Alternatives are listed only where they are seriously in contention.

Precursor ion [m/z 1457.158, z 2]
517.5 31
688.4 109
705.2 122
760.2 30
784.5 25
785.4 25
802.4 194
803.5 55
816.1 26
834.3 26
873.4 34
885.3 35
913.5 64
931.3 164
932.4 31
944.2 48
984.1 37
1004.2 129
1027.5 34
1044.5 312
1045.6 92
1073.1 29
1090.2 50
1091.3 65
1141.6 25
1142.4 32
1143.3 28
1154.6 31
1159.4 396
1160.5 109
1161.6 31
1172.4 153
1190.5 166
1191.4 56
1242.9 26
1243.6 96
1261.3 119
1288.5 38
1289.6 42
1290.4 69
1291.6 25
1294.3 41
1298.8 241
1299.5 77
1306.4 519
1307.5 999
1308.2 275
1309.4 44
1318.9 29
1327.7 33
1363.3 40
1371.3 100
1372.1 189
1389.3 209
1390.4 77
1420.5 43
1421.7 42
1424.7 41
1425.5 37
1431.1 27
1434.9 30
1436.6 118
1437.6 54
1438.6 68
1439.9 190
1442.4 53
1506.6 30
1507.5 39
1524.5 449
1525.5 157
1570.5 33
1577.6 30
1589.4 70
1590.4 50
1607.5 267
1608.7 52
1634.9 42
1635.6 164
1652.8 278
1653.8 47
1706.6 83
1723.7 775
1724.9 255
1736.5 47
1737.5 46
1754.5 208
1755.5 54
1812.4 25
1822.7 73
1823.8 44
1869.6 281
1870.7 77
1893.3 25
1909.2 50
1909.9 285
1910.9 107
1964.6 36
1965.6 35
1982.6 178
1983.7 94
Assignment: GLEPSEFEDSVAQAFFDLENGNQELK
Conf.: 0.99
Modified residues: none; Intensity explained: 77%; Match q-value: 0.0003; Observed mass: 2912.301 Da
Ion assignments: 688.4 [y6+], 802.4 [y7+], 931.3 [y8+], 1044.5 [y9+], 1159.4 [y10+], 1306.4 [y11+], 1524.5 [y13+], 1652.8 [y14+], 1723.7 [y15+], 1822.7 [y16+], 1909.9 [y17+], 1307.5 [y23++], 1372.1 [y24++], 760.2 [b7+], 1004.2 [b9+], 1091.3 [b10+], 1190.5 [b11+], 1261.3 [b12+], 1389.3 [b13+], 1607.5 [b15+], 1754.5 [b16+], 1869.6 [b17+], 1982.6 [b18+], 1288.5 [y11-H2O+], 1436.6 [y12-NH3+], 1506.6 [y13-H2O+], 1507.5 [y13-NH3+], 1635.6 [y14-NH3+], 1706.6 [y15-NH3+], 1073.1 [b10-H2O+], 1172.4 [b11-H2O+], 1371.3 [b13-H2O+], 1442.4 [b14-H2O+], 1589.4 [b15-H2O+], 1736.5 [b16-H2O+], 803.5 [y7+ isotope], 932.4 [y8+ isotope], 1045.6 [y9+ isotope], 1160.5 [y10+ isotope], 1191.4 [b11+ isotope], 1390.4 [b13+ isotope], 1437.6 [y12-NH3+ isotope], 1525.5 [y13+ isotope], 1608.7 [b15+ isotope], 1653.8 [y14+ isotope], 1724.9 [y15+ isotope], 1755.5 [b16+ isotope], 1823.8 [y16+ isotope], 1870.7 [b17+ isotope], 1910.9 [y17+ isotope], 1983.7 [b18+ isotope]

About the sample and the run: The sample is from Oryza sativa. Shotgun proteogenomics of undifferentiated cultured rice cells to build a proteome database that maps peptides to the rice genome and finds novel gene features. Tryptic digests were analysed unfractionated or after strong cation exchange or isoelectric focusing fractionation. Tryptic digests of cultured rice cell proteins, optionally fractionated by SCX or IEF; nanoLC-MS/MS on an LTQ Orbitrap hybrid ion trap-orbitrap. Conditions of this sample: material: undifferentiated cultured cells; extract: tryptic digest; fraction: IEF fraction 1. Peptides were produced with trypsin as the protease. The peptides were measured on LTQ Orbitrap. Fragment masses are of low resolution, good to about 0.5 m/z.